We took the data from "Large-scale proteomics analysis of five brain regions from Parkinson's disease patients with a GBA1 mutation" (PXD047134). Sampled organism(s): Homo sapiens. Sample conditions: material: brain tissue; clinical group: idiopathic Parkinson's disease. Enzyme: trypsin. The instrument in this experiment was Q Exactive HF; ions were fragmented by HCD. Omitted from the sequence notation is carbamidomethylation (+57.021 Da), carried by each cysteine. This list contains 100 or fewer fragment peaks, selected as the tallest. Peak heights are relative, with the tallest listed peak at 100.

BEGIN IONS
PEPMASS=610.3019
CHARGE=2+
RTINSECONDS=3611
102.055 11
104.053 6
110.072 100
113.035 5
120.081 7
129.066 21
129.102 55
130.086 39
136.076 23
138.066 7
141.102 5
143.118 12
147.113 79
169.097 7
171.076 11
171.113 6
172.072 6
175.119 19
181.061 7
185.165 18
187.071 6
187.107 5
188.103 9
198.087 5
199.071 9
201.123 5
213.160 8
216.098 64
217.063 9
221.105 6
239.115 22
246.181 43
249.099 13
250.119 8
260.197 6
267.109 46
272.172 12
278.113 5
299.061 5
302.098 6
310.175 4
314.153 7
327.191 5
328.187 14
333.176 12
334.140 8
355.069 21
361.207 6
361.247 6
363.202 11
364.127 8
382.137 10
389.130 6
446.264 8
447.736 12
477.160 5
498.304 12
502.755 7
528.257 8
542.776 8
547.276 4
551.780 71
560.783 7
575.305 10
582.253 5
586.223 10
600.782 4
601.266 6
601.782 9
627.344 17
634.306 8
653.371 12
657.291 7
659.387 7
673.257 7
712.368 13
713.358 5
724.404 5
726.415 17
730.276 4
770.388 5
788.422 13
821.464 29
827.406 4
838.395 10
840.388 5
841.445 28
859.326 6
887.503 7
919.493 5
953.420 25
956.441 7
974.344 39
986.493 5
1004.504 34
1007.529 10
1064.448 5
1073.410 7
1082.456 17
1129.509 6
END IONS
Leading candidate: TNYDVEHTIK
Confidence in the match: 99%
Modified residues: none; Formula: C53H82N14O19; Monoisotopic mass: 1218.5881 Da; Precursor error: +1.0 ppm; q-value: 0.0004; From protein: Annexin A6 (ANXA6, P08133); Organism: Homo sapiens; Observed mass: 1218.589 Da; Residues whose order the peaks leave open: T1-N2
Peak identities:
147.113: y1
260.197: y2
361.247: y3
498.304: y4
627.344: y5
726.415: y6
841.445: y7
1004.504: y8
502.755: y8(2+)
216.098: b2
129.102: y1-H2O
130.086: y1-NH3
986.493: y8-H2O
198.087: b2-H2O
199.071: b2-NH3
477.160: b4-NH3
188.103: a2
601.782: parent-NH3(2+)
102.055: imm E
110.072: imm H
136.076: imm Y